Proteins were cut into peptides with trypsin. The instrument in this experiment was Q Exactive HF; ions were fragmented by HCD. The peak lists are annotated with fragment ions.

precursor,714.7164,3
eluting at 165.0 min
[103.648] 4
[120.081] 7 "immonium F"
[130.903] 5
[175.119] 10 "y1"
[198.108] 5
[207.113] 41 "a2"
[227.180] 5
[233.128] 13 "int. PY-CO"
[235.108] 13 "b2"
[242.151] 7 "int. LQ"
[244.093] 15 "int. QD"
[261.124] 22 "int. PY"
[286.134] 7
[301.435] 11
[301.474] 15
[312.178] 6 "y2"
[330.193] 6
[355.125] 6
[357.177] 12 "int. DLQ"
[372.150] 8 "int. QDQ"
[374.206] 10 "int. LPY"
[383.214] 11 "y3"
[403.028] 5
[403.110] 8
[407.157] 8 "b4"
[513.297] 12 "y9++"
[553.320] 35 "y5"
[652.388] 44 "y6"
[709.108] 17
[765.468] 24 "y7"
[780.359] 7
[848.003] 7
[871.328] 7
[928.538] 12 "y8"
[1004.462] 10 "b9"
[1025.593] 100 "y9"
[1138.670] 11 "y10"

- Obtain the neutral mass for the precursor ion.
  2141.127 Da, calculated as (m/z − 1.00728) × 3.

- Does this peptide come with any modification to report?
  No modifications to list.

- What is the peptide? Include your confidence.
  SFGDLQDQLLPYIVGIAHR
How sure: 99%